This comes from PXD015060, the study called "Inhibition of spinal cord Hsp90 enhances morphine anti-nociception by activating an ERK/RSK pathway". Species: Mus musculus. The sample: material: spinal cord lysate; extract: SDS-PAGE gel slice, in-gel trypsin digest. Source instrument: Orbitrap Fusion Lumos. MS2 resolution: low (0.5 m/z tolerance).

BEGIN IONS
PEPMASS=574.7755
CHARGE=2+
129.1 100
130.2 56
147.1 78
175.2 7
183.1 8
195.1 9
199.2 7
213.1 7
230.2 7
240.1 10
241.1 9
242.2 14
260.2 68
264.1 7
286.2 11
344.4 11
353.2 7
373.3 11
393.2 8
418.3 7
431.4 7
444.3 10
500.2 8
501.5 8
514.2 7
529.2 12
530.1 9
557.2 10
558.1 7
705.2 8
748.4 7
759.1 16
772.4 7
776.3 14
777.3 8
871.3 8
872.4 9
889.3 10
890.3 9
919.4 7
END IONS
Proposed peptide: KEY[Phospho]M[Oxidation]GLAIK 0.85 or KEY[Phospho]M[Oxidation]GALIK 0.10
PTMs: phosphorylation on Y3 and oxidation on M4; Monoisotopic mass: 1147.5348 Da; Error: +1.4 ppm; Intensity explained: 54%; Backbone bonds with an ion: 4 of 8; Protein match: Laminin subunit alpha-4 (Lama4, P97927); Organism: Mus musculus; Neutral mass: 1147.536 Da; Order not fixed by the main ion series: K1-M4, L6-A7
Fragment ions (first sequence):
147.1 → y1+
260.2 → y2+
444.3 → y4+
501.5 → y5+
705.2 → b5+
353.2 → b5++
889.3 → b7+
129.1 → y1-H2O+
242.2 → y2-H2O+
240.1 → b2-H2O+
871.3 → b7-H2O+
872.4 → b7-NH3+
230.2 → a2+